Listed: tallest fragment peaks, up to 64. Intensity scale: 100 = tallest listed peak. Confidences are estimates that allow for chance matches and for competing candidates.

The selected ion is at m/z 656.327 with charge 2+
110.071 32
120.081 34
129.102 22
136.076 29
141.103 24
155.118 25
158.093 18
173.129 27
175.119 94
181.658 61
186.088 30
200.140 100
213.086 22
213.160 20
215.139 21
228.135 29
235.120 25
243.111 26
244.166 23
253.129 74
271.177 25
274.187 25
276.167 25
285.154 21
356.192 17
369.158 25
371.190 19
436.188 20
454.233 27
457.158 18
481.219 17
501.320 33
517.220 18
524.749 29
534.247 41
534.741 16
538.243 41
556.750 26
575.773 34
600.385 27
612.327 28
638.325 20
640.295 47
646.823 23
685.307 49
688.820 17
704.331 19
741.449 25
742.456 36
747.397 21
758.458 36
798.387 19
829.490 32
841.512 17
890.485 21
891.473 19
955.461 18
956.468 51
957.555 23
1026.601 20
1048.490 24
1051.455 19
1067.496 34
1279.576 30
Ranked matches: {"NIQGTIFGGGNPH": "99%"}
Chemical formula: C57H86N18O18
Calculated monoisotopic mass: 1310.6367 Da
Share of listed intensity explained: 30%
Bond coverage: 7 of 12
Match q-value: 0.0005
Observed mass: 1310.639 Da
Cleavage: one end was not made by the enzyme
Stretches of unproven order: N1-I2, G4-T5, G9-N11, P12-H13
Annotation:
110.071 32 imm. H
120.081 34 imm. F
129.102 22 unknown
136.076 29 unknown
141.103 24 unknown
155.118 25 unknown
158.093 18 unknown
173.129 27 unknown
175.119 94 unknown
181.658 61 unknown
186.088 30 unknown
200.140 100 a2
213.086 22 unknown
213.160 20 unknown
215.139 21 unknown
228.135 29 b2
235.120 25 y2-H2O
243.111 26 unknown
244.166 23 unknown
253.129 74 y2
271.177 25 unknown
274.187 25 unknown
276.167 25 unknown
285.154 21 unknown
356.192 17 b3
369.158 25 unknown
371.190 19 unknown
436.188 20 unknown
454.233 27 unknown
457.158 18 unknown
481.219 17 y5
501.320 33 unknown
517.220 18 unknown
524.749 29 unknown
534.247 41 y11-NH3^2+
534.741 16 unknown
538.243 41 y6
556.750 26 unknown
575.773 34 unknown
600.385 27 unknown
612.327 28 unknown
638.325 20 unknown
640.295 47 unknown
646.823 23 unknown
685.307 49 y7
688.820 17 unknown
704.331 19 unknown
741.449 25 unknown
742.456 36 unknown
747.397 21 unknown
758.458 36 unknown
798.387 19 y8
829.490 32 unknown
841.512 17 unknown
890.485 21 unknown
891.473 19 unknown
955.461 18 unknown
956.468 51 y10
957.555 23 unknown
1026.601 20 unknown
1048.490 24 unknown
1051.455 19 unknown
1067.496 34 y11-NH3
1279.576 30 unknown

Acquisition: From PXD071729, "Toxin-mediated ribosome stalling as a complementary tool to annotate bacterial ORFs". Species sampled: Mycobacterium tuberculosis H37Rv. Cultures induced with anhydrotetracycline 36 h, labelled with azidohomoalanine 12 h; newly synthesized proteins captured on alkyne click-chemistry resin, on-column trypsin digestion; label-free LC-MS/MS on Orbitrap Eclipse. Digestion: trypsin. Tandem mass spectra were obtained on Orbitrap Eclipse.